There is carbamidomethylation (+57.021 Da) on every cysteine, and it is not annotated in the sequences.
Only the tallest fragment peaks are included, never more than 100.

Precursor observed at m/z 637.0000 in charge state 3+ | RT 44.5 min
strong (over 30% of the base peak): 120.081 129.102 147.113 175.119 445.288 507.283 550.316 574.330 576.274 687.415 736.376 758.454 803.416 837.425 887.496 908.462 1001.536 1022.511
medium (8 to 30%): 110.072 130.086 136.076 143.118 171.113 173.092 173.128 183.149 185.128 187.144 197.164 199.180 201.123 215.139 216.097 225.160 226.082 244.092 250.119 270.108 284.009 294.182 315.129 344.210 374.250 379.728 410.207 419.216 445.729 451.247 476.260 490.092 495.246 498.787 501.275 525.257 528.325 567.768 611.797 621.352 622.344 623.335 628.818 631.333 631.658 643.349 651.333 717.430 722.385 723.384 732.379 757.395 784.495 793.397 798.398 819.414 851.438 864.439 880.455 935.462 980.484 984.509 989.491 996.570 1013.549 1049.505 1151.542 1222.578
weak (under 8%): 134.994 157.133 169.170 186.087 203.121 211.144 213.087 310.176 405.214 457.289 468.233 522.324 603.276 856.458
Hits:
  RFFVADTANEALEAAKR, confident, 99%
Elemental formula: C84H133N25O26 | Bond coverage: 14 of 16 | Protein: Succinate--CoA ligase [GDP-forming] subunit beta, mitochondrial (SUCLG2, Q96I99) | Protein positions: 58-74 | Precursor neutral mass: 1907.978 Da | Order taken from the database: R1-F2, A15-K16
What each peak is: 120.081 [immonium F], 143.118 [internal VA-28], 157.133 [internal AL-28], 171.113 [internal VA], 173.092 [internal TA], 175.119 [y1], 185.128 [internal AL], 186.087 [internal AN], 216.097 [internal NE-28], 226.082 [internal NE-18], 244.092 [internal NE], 315.129 [internal ANE], 344.210 [y6^2], 374.250 [y3], 379.728 [y7^2], 410.207 [b7-18^2], 419.216 [b7^2], 445.288 [y4], 445.729 [b8-18^2], 451.247 [b3], 501.275 [y9^2], 550.316 [b4], 567.768 [b10-17^2], 574.330 [y5], 576.274 [b10^2], 603.276 [b11-17^2], 611.797 [b11^2], 621.352 [b5], 631.333 [parent-17^3], 687.415 [y6], 736.376 [b6], 758.454 [y7], 803.416 [y15^2], 819.414 [b7-18], 837.425 [b7], 887.496 [y8], 908.462 [b8], 984.509 [y9-17], 1001.536 [y9], 1022.511 [b9], 1151.542 [b10], 1222.578 [b11]

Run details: Source species: Homo sapiens. Frag. method: HCD.